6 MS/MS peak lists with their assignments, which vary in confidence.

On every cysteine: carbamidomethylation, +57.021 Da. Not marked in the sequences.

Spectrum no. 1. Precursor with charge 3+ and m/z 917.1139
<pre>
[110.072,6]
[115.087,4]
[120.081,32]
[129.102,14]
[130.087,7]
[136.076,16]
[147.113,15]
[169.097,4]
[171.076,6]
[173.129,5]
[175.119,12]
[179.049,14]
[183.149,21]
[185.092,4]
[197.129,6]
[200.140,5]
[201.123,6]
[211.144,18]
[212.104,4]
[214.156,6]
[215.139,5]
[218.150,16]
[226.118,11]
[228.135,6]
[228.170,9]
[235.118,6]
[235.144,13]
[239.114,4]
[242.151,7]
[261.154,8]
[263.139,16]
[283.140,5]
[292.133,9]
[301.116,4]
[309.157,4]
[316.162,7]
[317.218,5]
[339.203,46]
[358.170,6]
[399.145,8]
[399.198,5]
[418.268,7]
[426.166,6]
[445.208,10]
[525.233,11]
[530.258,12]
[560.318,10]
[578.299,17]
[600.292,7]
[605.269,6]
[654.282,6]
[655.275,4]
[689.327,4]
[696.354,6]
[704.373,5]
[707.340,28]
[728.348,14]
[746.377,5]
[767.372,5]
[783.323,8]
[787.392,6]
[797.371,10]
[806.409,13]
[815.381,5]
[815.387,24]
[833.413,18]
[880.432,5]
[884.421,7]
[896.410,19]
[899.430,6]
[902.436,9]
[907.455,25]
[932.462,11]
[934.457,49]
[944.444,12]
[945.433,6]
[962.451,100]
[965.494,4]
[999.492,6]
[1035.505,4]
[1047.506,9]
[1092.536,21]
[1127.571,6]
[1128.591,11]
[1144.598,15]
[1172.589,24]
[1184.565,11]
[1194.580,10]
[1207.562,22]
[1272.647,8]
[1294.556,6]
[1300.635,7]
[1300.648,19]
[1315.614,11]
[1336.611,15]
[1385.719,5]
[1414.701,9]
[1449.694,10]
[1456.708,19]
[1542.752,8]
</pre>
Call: RPSQMQSFPLQLEN[+0.9840]GQTVECTVAK
Confidence in the match: 90%
Formula: C116H189N33O40S2; Precursor error: -0.4 ppm; Bonds covered: 19 of 23; Precursor neutral mass: 2748.320 Da
Matched peaks:
147.113,y1
218.150,y2
317.218,y3
418.268,y4
578.299,y5
707.340,y6
806.409,y7
907.455,y8
1035.505,y9
1092.536,y10
1207.562,y11
1336.611,y12
1449.694,y13
600.292,b5
728.348,b6
815.381,b7
962.451,b8
530.258,b9^2+
1172.589,b10
1300.648,b11
129.102,y1-H2O
130.087,y1-NH3
200.140,y2-H2O
201.123,y2-NH3
689.327,y6-H2O
292.133,b5-NH3^2+
797.371,b7-H2O
944.444,b8-H2O
945.433,b8-NH3
787.392,a7
934.457,a8
1144.598,a10
1272.647,a11
183.149,int PL-CO
185.092,int PS
211.144,int PL
214.156,int LQ-CO
242.151,int LQ
301.116,int N[+0.9840]GQ
339.203,int PLQ
696.354,int PLQLEN[+0.9840]
120.081,imm. F

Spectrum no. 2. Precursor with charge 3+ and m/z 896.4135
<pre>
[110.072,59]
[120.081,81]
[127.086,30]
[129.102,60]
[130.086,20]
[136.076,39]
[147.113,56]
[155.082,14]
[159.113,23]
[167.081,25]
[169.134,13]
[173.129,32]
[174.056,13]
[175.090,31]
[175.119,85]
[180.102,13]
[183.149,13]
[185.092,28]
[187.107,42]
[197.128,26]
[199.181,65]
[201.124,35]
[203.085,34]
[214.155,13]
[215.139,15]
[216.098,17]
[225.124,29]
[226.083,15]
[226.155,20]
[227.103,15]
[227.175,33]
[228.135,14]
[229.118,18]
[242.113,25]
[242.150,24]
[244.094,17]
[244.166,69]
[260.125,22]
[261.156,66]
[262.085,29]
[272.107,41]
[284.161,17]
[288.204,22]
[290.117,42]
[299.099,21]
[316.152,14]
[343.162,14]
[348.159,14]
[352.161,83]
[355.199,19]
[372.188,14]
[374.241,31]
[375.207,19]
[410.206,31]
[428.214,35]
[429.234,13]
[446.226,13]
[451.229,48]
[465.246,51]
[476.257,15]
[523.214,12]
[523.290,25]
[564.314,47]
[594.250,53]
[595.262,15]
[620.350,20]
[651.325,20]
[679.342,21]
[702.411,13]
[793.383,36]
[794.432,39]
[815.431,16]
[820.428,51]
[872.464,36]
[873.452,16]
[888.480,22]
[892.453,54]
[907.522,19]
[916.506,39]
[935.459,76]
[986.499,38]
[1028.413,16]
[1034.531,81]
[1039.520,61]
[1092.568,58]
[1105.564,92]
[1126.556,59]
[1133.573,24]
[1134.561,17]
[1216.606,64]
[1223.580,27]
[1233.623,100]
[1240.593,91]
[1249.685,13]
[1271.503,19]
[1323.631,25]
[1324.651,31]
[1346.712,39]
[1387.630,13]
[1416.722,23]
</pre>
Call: DVHIWN[+0.9840]DM[+15.9949]NEPSVFNGPEITMPK
Confidence in the match: 60%
Other possibilities: DVHIWNDM[+15.9949]NEPSVFNGPEITMPK isolated at M+1 (20%); DVHIWNDM[+15.9949]N[+0.9840]EPSVFNGPEITMPK (5%)
The 1 Da shift has two readings: isotope or deamidation.
Precursor neutral mass: 2686.219 Da
Matched peaks (first sequence):
147.113,y1
244.166,y2
375.207,y3
476.257,y4
815.431,y7
872.464,y8
986.499,y9
1133.573,y10
1416.722,y13
352.161,b3
465.246,b4
651.325,b5
1028.413,b8
1271.503,b10
129.102,y1-H2O
130.086,y1-NH3
226.155,y2-H2O
428.214,y8-NH3^2+
187.107,a2
284.161,int PSV
110.072,imm. H
120.081,imm. F

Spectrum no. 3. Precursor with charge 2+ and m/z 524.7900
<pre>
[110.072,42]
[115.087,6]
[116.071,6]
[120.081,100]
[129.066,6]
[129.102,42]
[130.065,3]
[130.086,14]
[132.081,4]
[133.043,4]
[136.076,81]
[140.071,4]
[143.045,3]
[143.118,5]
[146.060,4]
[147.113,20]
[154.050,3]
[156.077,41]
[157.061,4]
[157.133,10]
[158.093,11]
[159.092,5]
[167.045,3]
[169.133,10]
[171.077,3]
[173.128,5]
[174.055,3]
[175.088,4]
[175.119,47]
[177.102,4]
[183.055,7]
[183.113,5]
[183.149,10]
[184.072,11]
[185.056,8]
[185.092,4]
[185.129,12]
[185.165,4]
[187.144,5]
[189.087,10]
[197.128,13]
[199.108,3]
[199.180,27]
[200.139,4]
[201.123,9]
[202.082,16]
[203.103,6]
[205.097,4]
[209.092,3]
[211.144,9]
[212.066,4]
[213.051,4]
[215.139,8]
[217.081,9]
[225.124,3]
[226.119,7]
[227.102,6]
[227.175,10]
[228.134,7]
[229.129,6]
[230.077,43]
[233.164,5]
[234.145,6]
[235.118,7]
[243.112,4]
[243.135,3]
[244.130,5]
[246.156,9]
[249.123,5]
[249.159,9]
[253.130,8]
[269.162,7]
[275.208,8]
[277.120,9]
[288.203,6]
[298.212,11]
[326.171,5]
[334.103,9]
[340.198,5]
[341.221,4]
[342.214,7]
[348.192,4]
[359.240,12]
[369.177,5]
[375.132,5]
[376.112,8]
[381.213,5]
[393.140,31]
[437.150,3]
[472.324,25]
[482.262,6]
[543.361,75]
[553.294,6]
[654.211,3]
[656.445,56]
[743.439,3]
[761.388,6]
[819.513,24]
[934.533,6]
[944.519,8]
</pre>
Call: NDYLAILAR
Confidence in the match: 90%
Formula: C47H77N13O14; Precursor error: -5.6 ppm; Bonds covered: 8 of 8; Precursor neutral mass: 1047.565 Da
Matched peaks:
175.119,y1
246.156,y2
359.240,y3
472.324,y4
543.361,y5
656.445,y6
819.513,y7
934.533,y8
230.077,b2
393.140,b3
158.093,y1-NH3
229.129,y2-NH3
342.214,y3-NH3
212.066,b2-H2O
213.051,b2-NH3
375.132,b3-H2O
376.112,b3-NH3
202.082,a2
298.212,int LAI
348.192,int YLA
136.076,imm. Y

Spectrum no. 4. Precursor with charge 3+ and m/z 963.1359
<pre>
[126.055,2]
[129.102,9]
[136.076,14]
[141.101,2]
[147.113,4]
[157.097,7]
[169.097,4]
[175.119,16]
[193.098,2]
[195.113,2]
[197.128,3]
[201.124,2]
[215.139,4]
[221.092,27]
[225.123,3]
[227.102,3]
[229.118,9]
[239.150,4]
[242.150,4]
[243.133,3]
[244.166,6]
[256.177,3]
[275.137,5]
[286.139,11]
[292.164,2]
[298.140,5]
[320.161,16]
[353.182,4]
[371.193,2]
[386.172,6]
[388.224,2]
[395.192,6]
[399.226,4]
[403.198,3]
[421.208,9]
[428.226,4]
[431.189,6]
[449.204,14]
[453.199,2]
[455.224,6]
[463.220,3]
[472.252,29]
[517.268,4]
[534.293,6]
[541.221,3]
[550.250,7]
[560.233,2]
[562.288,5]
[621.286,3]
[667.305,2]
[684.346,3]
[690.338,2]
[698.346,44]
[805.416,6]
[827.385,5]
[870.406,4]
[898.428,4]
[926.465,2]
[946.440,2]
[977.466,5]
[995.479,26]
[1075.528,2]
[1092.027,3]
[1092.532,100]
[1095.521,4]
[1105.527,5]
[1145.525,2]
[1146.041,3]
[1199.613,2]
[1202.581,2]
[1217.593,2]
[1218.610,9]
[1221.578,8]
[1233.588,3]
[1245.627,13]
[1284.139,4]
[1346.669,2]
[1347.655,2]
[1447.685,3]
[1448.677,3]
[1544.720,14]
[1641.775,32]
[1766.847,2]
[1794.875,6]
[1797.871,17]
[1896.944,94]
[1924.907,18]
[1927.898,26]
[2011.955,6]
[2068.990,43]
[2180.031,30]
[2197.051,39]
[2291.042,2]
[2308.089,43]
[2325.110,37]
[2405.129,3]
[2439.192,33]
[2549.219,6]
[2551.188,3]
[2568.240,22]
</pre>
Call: YGVELQQGDVRPPPEEPPAEPEPAER isolated at M+1
Confidence in the match: 99%
Formula: C126H192N34O44; Bonds covered: 19 of 25; Precursor neutral mass: 2886.386 Da (M+1 peak)
Matched peaks:
175.119,y1
472.252,y4
698.346,y6
827.385,y7
898.428,y8
995.479,y9
1092.532,y10
1221.578,y11
1544.720,y14
1641.775,y15
1797.871,y16
1896.944,y17
2011.955,y18
2068.990,y19
2197.051,y20
2325.110,y21
221.092,b2
320.161,b3
449.204,b4
562.288,b5
1245.627,b11
1794.875,b16
455.224,y4-NH3
977.466,y9-H2O
667.305,y12-NH3^2+
2180.031,y20-NH3
2308.089,y21-NH3
2549.219,y23-H2O
431.189,b4-H2O
193.098,a2
292.164,a3
421.208,a4
534.293,a5
129.102,int GV-CO
141.101,int PA-CO
157.097,int GV
169.097,int PA
195.113,int PP
201.124,int VE-CO
215.139,int EL-CO
225.123,int EL-H2O
227.102,int PE
229.118,int VE
242.150,int LQ
243.133,int EL
256.177,int VR
286.139,int GVE
298.140,int PAE
353.182,int ELQ-H2O
371.193,int ELQ
395.192,int EPPA
399.226,int GVEL
428.226,int GDVR
453.199,int PPEE
550.250,int PPPEE
621.286,int PEEPPA
136.076,imm. Y

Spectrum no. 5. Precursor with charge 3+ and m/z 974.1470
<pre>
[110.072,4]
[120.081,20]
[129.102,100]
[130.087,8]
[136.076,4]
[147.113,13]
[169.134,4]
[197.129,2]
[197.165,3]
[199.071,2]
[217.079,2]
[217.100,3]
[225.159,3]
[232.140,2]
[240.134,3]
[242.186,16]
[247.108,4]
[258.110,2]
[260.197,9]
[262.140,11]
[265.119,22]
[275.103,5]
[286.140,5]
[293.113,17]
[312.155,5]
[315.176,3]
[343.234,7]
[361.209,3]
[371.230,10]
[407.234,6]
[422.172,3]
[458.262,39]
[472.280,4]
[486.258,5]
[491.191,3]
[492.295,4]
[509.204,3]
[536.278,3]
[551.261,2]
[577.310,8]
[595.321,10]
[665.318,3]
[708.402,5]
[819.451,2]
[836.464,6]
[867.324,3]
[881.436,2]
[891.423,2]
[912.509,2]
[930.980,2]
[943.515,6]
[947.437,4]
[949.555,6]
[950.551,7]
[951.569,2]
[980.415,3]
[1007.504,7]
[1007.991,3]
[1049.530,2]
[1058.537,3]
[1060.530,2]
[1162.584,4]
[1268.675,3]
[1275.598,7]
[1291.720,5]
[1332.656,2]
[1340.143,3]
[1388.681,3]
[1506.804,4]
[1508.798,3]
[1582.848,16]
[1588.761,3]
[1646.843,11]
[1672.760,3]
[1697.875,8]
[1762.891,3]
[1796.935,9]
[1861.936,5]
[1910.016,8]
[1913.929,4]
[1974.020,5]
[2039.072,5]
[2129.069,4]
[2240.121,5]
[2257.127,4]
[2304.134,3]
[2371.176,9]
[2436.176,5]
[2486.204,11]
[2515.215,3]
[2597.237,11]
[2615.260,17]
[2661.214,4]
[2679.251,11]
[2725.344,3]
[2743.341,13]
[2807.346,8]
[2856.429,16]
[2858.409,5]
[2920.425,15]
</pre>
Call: LKEDNW[+31.9898]EIVDASRPIDTIQEEM[+15.9949]LK
Confidence in the match: 85%
Formula: C125H202N32O46S; Precursor error: +0.7 ppm; Bonds covered: 16 of 23; Precursor neutral mass: 2919.419 Da
Matched peaks:
147.113,y1
260.197,y2
407.234,y3
536.278,y4
665.318,y5
1007.504,y8
1646.843,y14
881.436,y15^2+
930.980,y16^2+
1974.020,y17
1275.598,y21^2+
2679.251,y22
1340.143,y22^2+
2807.346,y23
242.186,b2
371.230,b3
486.258,b4
1588.761,b13
1913.929,b16
1007.991,b17^2+
2661.214,b22
129.102,y1-H2O
130.087,y1-NH3
472.280,y4-CH4SO
943.515,y8-CH4SO
1058.537,y9-CH4SO
1268.675,y11-CH4SO
1582.848,y14-CH4SO
1697.875,y15-CH4SO
1796.935,y16-CH4SO
1910.016,y17-CH4SO
2039.072,y18-CH4SO
2257.127,y19-CH4SO
2304.134,y19-NH3
2371.176,y20-CH4SO
2486.204,y21-CH4SO
2615.260,y22-CH4SO
2743.341,y23-CH4SO
225.159,b2-NH3
2597.237,b22-CH4SO
343.234,a3
458.262,a4
2920.425,precursor
286.140,int VDA
315.176,int ASR

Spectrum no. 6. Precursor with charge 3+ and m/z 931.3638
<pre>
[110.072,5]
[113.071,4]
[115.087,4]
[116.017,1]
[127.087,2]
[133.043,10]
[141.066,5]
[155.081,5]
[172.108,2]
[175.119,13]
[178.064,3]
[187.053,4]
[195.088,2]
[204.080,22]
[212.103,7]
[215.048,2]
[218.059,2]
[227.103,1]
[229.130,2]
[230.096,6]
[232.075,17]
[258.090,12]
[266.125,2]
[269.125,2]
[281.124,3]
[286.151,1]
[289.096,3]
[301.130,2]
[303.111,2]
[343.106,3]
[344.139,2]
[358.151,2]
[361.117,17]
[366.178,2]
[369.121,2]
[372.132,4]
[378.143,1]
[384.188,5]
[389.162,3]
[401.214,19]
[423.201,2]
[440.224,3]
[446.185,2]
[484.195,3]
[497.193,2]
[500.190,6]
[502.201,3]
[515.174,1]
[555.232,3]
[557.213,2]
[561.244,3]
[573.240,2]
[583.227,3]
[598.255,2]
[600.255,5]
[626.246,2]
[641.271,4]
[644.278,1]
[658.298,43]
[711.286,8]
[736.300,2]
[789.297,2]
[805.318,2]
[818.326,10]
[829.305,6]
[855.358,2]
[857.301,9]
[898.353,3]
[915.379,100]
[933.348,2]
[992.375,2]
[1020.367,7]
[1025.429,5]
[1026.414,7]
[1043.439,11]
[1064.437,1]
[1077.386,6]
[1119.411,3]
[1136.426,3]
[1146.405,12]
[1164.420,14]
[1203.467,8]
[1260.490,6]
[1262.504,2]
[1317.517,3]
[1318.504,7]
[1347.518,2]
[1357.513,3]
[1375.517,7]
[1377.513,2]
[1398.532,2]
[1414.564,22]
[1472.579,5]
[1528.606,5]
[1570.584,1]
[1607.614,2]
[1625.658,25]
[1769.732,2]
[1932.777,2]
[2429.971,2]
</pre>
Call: CAECAAGHYGSPGGPGGCQPCPCPER isolated at M+3
Confidence in the match: 99%
Formula: C110H165N37O39S5; Bonds covered: 19 of 25; Precursor neutral mass: 2791.070 Da (M+3 peak)
Matched peaks:
175.119,y1
401.214,y3
561.244,y4
281.124,y4^2+
658.298,y5
818.326,y6
915.379,y7
1043.439,y8
1203.467,y9
1260.490,y10
1317.517,y11
1414.564,y12
736.300,y13^2+
1528.606,y14
1625.658,y15
1932.777,y18
232.075,b2
361.117,b3
857.301,b8
1020.367,b9
1077.386,b10
1164.420,b11
1318.504,b13
1375.517,b14
1472.579,b15
286.151,y2-H2O
384.188,y3-NH3
641.271,y5-NH3
898.353,y7-NH3
1025.429,y8-H2O
1026.414,y8-NH3
343.106,b3-H2O
1146.405,b11-H2O
1357.513,b14-H2O
133.043,a1
204.080,a2
829.305,a8
992.375,a9
1136.426,a11
1347.518,a14
127.087,int PG-CO
155.081,int PG
195.088,int GH
212.103,int PGG
218.059,int GC
227.103,int PE
230.096,int PC-CO
258.090,int PC
266.125,int AGH
269.125,int GGPG
289.096,int CQ
301.130,int HY
303.111,int CAA
358.151,int GHY
366.178,int PGGPG
372.132,int PGGC
423.201,int PGGPGG
500.190,int PGGCQ
515.174,int PCPC
110.072,imm. H

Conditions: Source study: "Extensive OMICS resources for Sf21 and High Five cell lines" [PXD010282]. Species in the dataset: Spodoptera frugiperda and Trichoplusia ni. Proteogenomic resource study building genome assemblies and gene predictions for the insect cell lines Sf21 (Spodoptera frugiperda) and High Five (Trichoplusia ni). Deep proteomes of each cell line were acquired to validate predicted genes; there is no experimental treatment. Proteolysis was carried out with trypsin. Fragments with a clear isotope pattern were recalculated as singly charged ions.